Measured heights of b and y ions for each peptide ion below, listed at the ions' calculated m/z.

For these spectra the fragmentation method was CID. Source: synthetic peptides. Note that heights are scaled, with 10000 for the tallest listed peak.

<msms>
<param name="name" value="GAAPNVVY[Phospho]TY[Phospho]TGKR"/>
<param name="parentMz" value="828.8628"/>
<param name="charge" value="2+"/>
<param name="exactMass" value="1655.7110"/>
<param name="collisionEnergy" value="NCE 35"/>
<Mz>461.283 510.267 574.233 609.336 680.789 704.313 729.315 741.807 764.833 800.352 805.360 852.365 953.413 1048.390 1147.458 1246.527 1360.570 1457.623 1482.607</Mz>
<rel>100 500 200 600 1000 300 10000 100 2400 200 900 300 100 2900 2200 500 100 100 200</rel>
<label>"y4" "b6" "y8++" "b7" "y10++" "y5" "y11++" "b13++" "y12++" "y13++" "y6" "b8" "b9" "y7" "y8" "y9" "y10" "y11" "b13"</label>
</msms>

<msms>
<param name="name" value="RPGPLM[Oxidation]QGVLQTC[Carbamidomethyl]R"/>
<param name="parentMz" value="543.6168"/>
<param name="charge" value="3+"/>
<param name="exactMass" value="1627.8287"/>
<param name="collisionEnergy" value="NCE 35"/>
<Mz>175.119 254.161 282.632 335.150 339.174 388.708 398.710 417.219 427.221 436.197 476.755 481.248 521.319 533.297 554.766 564.256 597.327 647.850 659.834 668.355 677.340 688.345 727.866 776.408 796.413 833.430 853.435 952.503 961.488 1065.587</Mz>
<rel>300 1400 200 1600 1500 200 1100 200 2600 2800 10000 600 500 5400 100 4800 2000 1000 800 700 7700 2500 300 800 300 800 500 1100 400 200</rel>
<label>"y1" "b2" "y4++" "y2" "y5++" "y6++" "b7++" "y7++" "b8++" "y3" "b9++" "y8++" "b5" "b10++" "y9++" "y4" "b11++" "b12++" "y11++" "b6" "y5" "y12++" "b13++" "y6" "b7" "y7" "b8" "b9" "y8" "b10"</label>
</msms>

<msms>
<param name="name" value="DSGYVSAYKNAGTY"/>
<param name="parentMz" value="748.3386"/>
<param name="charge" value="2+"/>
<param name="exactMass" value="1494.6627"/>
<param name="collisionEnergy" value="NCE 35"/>
<Mz>260.088 283.129 340.150 411.187 423.151 444.217 486.227 522.219 525.230 578.767 607.278 609.251 618.798 647.309 653.325 657.802 680.289 690.825 816.389 843.352 887.426 971.447 974.458 1073.526 1085.490 1156.527 1213.548 1314.596</Mz>
<rel>256 2051 769 4102 2307 256 10000 4102 769 513 513 1794 513 513 3076 6665 2307 1538 5640 2820 2307 769 9487 3333 769 2051 1538 513</rel>
<label>"b3" "y2" "y3" "y4" "b4" "y8++" "b9++" "b5" "y5" "b11++" "b12++" "b6" "y11++" "y12++" "y6" "b13++" "b7" "y13++" "y7" "b8" "y8" "b9" "y9" "y10" "b10" "b11" "b12" "b13"</label>
</msms>

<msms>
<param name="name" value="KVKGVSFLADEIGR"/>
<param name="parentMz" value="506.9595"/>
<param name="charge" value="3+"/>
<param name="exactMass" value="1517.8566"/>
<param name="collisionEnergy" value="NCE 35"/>
<Mz>173.116 175.119 207.147 228.171 232.140 295.151 300.197 330.669 345.224 356.266 373.732 387.211 413.287 430.274 460.745 465.792 474.267 512.355 523.306 553.796 582.306 587.827 589.294 599.388 644.369 646.354 660.331 672.880 695.888 746.456 773.415 859.540 920.484 930.577</Mz>
<rel>200 100 1100 500 1000 300 100 600 2300 400 600 1000 500 3799 700 3301 3301 1000 1801 200 300 1899 7798 700 1200 600 10000 300 800 1200 1200 900 100 200</rel>
<label>"y3++" "y1" "b4++" "b2" "y2" "y5++" "b6++" "y6++" "y3" "b3" "b7++" "y7++" "b4" "b8++" "y8++" "b9++" "y4" "b5" "b10++" "y10++" "y11++" "b11++" "y5" "b6" "b12++" "y12++" "y6" "b13++" "y13++" "b7" "y7" "b8" "y8" "b9"</label>
</msms>

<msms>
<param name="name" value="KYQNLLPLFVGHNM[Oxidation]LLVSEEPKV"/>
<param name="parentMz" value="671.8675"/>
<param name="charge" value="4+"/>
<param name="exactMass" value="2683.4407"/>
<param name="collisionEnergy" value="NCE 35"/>
<Mz>324.179 343.234 344.679 380.721 394.213 429.248 450.755 472.277 485.790 508.949 523.276 534.267 557.961 559.324 572.299 580.815 595.655 601.319 608.858 609.994 633.350 637.369 642.345 647.351 680.040 688.351 695.384 705.898 706.366 717.734 734.877 738.398 760.435 762.920 781.412 784.411 787.420 798.435 813.763 836.437 856.461 857.488 892.979 900.504 914.487 949.521 963.014 970.572 999.056 1013.588 1019.556 1042.572 1171.614</Mz>
<rel>300 500 400 1000 700 300 100 500 200 300 200 400 1300 500 400 200 2700 1100 600 300 4500 400 10000 2300 200 3501 300 100 100 100 400 200 2700 500 700 700 5000 100 200 3799 1600 1500 8799 700 500 5898 9600 200 1801 100 100 200 300</rel>
<label>"b5++" "y3" "y6++" "b6++" "y7++" "b7++" "y8++" "y4" "b8++" "b13+++" "y14+++" "b4" "b14+++" "b9++" "y15+++" "y10++" "b15+++" "y5" "b10++" "y16+++" "b16+++" "b11++" "y17+++" "b5" "y18+++" "y6" "b18+++" "b12++" "y12++" "y19+++" "y13++" "b19+++" "b6" "b13++" "b20+++" "y14++" "y7" "y21+++" "b21+++" "b14++" "b22+++" "b7" "b15++" "y8" "y16++" "b16++" "y17++" "b8" "b17++" "y9" "y18++" "b18++" "b20++"</label>
</msms>

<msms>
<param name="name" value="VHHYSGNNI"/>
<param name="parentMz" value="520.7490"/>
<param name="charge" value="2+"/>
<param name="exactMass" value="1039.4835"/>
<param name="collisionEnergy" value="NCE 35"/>
<Mz>237.135 246.145 374.194 398.180 455.202 471.215 504.241 537.257 624.289 667.305 681.310 795.353 804.363 909.396</Mz>
<rel>400 200 300 200 10000 200 1400 300 300 200 100 700 300 300</rel>
<label>"b2" "y2" "b3" "b7++" "b8++" "y8++" "y5" "b4" "b5" "y6" "b6" "b7" "y7" "b8"</label>
</msms>

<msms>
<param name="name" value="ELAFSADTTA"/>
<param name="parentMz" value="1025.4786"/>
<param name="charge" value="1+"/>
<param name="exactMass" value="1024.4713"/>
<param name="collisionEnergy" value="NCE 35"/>
<Mz>407.177 461.239 478.214 548.271 565.246 619.309 712.315 734.336 783.352 835.383 896.436 936.431</Mz>
<rel>200 700 400 700 1400 1899 2700 3501 1801 6401 100 10000</rel>
<label>"y4" "b4" "y5" "b5" "y6" "b6" "y7" "b7" "y8" "b8" "y9" "b9"</label>
</msms>

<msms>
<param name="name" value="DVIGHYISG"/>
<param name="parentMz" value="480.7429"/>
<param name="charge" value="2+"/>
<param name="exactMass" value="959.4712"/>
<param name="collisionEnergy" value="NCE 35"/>
<Mz>163.071 215.103 261.637 276.155 288.642 328.187 343.169 373.695 385.208 399.711 423.229 439.219 443.227 522.267 576.278 633.299 685.330 746.383 798.414 885.446</Mz>
<rel>3601 2300 100 200 1500 700 200 3601 1400 1000 400 400 6201 200 1500 2700 300 4900 10000 300</rel>
<label>"y2" "b2" "b5++" "y3" "y5++" "b3" "b6++" "y7++" "b4" "b7++" "y8++" "y4" "b8++" "b5" "y5" "y6" "b6" "y7" "b7" "b8"</label>
</msms>

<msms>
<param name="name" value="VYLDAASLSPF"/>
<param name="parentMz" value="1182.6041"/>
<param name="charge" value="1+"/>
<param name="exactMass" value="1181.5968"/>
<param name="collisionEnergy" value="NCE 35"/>
<Mz>463.255 491.250 562.287 621.324 633.324 692.361 720.356 807.388 833.440 920.472 1017.525 1083.536</Mz>
<rel>400 267 133 400 800 533 1200 1333 6665 10000 267 133</rel>
<label>"y4" "b4" "b5" "y6" "b6" "y7" "b7" "y8" "b8" "y9" "b10" "y10"</label>
</msms>

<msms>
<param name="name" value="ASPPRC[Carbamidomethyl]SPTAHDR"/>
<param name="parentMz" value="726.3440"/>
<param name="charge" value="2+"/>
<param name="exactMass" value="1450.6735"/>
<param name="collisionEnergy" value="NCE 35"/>
<Mz>290.146 335.160 348.675 392.191 427.205 498.242 509.283 581.775 599.290 639.288 647.309 669.314 690.826 696.342 756.346 783.374 853.398 943.405 954.446 1025.483 1162.542 1277.569</Mz>
<rel>200 200 400 100 400 300 300 1000 300 8101 3501 400 900 2900 600 1300 200 2400 500 800 600 10000</rel>
<label>"y2" "b6++" "y6++" "y7++" "y3" "y4" "b5" "b11++" "y5" "b12++" "y11++" "b6" "y12++" "y6" "b7" "y7" "b8" "y8" "b9" "b10" "b11" "b12"</label>
</msms>

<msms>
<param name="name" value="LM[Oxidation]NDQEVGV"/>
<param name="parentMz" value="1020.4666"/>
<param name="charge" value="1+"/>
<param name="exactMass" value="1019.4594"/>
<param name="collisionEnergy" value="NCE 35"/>
<Mz>375.170 490.197 531.277 618.255 646.304 747.298 760.347 846.366 903.388</Mz>
<rel>200 800 500 1100 200 3601 700 10000 1899</rel>
<label>"b3" "b4" "y5" "b5" "y6" "b6" "y7" "b7" "b8"</label>
</msms>

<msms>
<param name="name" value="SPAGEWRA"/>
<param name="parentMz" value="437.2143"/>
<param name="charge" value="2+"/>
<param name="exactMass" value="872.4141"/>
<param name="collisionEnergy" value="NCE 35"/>
<Mz>185.092 246.156 256.129 281.143 313.151 345.172 392.690 393.698 432.235 442.193 561.278 618.299 628.273 689.337</Mz>
<rel>3401 700 3501 200 1000 1899 4399 10000 3701 100 2100 8101 300 7100</rel>
<label>"b2" "y2" "b3" "y4++" "b4" "y6++" "b7++" "y7++" "y3" "b5" "y4" "y5" "b6" "y6"</label>
</msms>

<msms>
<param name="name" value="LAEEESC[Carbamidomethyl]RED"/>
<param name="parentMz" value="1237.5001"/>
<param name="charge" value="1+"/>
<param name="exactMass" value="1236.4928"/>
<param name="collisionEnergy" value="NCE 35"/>
<Mz>419.188 443.214 572.256 579.219 659.288 666.251 795.294 819.319 924.336 975.420 1053.379 1104.463 1124.416</Mz>
<rel>300 300 100 400 100 5200 3701 400 7402 5000 1600 10000 500</rel>
<label>"y3" "b4" "b5" "y4" "b6" "y5" "y6" "b7" "y7" "b8" "y8" "b9" "y9"</label>
</msms>